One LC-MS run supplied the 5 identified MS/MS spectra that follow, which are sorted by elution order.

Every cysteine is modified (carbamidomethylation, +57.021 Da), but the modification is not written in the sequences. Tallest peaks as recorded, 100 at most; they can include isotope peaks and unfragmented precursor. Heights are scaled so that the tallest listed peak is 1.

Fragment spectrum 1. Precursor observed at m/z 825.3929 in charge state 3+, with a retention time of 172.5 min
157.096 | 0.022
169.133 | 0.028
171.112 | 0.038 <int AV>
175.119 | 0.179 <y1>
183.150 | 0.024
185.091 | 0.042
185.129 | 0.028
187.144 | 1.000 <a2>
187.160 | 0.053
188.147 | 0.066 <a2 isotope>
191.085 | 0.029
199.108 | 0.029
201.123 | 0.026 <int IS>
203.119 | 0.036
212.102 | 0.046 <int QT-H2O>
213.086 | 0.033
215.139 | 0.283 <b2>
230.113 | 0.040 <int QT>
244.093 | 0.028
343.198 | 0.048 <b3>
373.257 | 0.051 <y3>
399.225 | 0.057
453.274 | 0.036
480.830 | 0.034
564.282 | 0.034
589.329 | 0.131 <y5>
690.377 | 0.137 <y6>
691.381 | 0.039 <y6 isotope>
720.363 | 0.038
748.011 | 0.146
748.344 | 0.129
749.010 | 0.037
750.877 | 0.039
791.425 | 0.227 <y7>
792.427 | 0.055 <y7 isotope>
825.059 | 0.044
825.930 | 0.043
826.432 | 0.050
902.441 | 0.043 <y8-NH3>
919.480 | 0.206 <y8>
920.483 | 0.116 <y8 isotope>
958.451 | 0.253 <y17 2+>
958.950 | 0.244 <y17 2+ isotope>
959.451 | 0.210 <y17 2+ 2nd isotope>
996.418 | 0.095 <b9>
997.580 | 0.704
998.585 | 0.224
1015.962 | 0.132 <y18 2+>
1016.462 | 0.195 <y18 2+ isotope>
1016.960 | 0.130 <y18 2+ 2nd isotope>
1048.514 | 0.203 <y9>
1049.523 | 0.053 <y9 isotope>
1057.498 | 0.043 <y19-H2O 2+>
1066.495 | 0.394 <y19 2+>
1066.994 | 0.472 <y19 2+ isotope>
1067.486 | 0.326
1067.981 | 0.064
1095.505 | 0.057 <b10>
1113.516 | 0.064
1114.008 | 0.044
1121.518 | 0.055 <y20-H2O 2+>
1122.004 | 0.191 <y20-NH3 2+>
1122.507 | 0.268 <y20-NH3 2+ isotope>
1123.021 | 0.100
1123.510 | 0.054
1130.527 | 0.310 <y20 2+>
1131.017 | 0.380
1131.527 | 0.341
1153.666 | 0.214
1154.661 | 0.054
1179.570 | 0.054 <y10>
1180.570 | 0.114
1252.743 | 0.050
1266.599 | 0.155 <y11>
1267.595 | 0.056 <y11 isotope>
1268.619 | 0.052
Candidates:
- TIQTDTNEAVISMEQTTSEVVR with a sodium ion in place of a proton (+21.982 Da); the site is not settled: 0.90
Organism: Pseudomonas aeruginosa

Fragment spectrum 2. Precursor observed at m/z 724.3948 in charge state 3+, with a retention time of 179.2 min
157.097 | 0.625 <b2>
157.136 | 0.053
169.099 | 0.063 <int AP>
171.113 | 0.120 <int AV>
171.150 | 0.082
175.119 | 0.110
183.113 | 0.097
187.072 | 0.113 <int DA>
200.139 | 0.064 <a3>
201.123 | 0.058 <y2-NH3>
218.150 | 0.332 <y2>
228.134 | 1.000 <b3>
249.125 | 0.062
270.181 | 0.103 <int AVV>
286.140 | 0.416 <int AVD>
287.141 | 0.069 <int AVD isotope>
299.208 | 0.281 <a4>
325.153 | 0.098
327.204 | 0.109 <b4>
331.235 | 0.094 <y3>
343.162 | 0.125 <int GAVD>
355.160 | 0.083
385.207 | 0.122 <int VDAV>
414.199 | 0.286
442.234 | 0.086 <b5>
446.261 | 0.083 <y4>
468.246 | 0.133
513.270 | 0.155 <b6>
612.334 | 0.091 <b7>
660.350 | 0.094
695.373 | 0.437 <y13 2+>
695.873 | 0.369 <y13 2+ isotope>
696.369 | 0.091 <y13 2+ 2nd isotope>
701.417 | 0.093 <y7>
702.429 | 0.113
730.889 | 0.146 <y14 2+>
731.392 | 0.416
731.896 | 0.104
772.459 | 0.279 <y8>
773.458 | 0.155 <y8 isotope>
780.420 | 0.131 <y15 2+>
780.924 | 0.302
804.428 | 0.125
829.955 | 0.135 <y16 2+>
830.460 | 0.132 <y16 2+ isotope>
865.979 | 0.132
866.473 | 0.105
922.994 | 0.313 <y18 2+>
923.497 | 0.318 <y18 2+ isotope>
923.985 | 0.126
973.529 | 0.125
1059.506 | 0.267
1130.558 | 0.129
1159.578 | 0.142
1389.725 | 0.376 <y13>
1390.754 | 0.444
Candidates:
- VGAVDAVVAPEQLQAAALDLAK plus a sodium ion in place of a proton (+21.982 Da), site not determined: 0.90
Organism: Pseudomonas aeruginosa

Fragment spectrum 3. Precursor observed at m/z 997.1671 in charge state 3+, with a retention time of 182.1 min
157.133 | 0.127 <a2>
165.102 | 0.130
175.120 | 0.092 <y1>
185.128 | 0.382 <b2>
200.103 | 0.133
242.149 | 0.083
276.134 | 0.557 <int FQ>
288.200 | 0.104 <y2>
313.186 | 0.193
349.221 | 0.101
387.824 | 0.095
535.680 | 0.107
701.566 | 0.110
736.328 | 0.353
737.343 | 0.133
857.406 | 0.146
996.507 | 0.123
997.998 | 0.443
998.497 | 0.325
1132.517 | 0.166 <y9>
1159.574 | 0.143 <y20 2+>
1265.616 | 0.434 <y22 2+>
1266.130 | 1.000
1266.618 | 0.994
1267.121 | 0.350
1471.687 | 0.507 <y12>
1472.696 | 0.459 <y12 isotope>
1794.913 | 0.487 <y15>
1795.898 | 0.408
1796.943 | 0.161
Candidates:
- LAFQPDALSDHPILPIEACESAYYLR: 0.90
PTMs: only the fixed ones
Theoretical neutral mass: 2988.4691 Da
Organism: Pseudomonas aeruginosa
Specificity: one end was not made by the enzyme

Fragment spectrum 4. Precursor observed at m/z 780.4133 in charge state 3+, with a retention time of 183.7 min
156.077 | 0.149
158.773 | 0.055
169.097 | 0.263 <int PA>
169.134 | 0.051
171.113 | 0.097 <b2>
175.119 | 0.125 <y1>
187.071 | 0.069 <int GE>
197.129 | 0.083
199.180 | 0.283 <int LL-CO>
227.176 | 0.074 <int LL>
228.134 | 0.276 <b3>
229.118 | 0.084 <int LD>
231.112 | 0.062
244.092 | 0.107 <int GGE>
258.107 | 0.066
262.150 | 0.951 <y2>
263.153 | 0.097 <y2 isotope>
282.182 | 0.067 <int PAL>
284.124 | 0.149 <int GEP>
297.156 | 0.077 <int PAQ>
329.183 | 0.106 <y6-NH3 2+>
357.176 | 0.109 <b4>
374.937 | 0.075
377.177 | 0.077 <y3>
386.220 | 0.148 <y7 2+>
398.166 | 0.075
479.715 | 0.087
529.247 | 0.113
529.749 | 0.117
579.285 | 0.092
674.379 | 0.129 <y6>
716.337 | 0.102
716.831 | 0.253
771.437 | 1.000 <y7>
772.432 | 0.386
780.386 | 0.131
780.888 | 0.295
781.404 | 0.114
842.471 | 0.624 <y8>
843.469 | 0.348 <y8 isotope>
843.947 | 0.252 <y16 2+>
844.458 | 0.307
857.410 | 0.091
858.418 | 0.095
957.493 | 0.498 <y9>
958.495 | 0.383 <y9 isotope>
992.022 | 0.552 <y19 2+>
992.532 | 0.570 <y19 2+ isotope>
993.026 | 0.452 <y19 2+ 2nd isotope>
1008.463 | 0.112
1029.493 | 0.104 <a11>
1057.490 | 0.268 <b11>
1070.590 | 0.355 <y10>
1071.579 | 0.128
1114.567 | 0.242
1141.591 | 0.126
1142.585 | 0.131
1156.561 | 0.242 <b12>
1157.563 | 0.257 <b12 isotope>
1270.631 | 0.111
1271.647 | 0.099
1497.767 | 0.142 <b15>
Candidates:
- IGGEPAQPGEVVLLDAPALLDSR and a sodium ion in place of a proton (+21.982 Da), position not fixed by the fragments: 0.90
Organism: Pseudomonas aeruginosa

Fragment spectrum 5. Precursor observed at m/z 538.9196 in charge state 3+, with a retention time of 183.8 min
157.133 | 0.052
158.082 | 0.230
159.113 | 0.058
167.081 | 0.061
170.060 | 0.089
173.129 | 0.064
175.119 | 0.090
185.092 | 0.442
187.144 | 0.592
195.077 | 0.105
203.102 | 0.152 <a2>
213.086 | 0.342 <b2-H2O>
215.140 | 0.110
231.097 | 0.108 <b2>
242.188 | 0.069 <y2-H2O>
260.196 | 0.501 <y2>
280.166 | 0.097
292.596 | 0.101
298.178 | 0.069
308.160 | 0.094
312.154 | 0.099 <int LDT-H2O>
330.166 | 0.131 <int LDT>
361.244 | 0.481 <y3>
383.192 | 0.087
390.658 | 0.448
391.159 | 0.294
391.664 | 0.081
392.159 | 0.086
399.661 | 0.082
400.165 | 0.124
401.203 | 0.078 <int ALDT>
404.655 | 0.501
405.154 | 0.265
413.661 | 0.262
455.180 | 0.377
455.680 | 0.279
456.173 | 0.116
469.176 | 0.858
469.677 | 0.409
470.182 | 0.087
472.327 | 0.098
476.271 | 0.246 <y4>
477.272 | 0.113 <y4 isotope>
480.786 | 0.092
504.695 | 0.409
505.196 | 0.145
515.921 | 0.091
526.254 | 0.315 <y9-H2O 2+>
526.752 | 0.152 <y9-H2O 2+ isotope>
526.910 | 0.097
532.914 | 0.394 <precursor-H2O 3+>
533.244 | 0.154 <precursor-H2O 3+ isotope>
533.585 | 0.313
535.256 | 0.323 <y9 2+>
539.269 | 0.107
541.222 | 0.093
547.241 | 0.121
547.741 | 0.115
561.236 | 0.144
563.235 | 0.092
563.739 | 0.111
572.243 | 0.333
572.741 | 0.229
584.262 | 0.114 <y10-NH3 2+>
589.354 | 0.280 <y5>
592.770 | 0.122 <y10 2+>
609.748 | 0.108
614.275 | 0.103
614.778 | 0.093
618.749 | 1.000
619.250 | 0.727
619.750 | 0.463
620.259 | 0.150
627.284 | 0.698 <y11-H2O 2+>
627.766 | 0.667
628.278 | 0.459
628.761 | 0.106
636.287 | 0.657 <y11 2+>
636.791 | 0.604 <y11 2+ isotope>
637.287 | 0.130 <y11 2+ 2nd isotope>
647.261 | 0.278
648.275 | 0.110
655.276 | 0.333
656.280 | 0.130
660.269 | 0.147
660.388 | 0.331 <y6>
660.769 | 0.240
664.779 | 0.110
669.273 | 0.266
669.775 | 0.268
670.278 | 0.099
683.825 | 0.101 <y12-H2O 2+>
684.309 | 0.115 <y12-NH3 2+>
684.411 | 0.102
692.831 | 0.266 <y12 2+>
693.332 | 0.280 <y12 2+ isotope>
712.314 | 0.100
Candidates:
- ETISDLEEALDTLK, carrying a calcium ion in place of two protons (+37.947 Da) at an undetermined site: 0.90
Organism: Pseudomonas aeruginosa

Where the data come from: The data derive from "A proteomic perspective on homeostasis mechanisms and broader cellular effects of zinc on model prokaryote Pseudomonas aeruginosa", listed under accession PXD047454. The biological material was derived from Pseudomonas aeruginosa PAO1. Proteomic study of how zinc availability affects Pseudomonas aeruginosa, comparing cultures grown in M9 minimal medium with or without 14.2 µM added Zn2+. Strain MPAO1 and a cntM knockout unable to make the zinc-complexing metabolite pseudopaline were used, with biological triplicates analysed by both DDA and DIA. Cell pellets lysed in HEPES/SDS, benzonase, DTT/iodoacetamide, magnetic bead (SP3-like) clean-up, trypsin digestion; C18 nanoLC 240-min gradient on Q Exactive, DDA top10 and DIA 24 m/z windows. Conditions of this sample: material: cells; medium: M9 minimal medium; time: 16 h (mid-log phase). Enzymatic digestion was performed using trypsin. Measured on Q Exactive.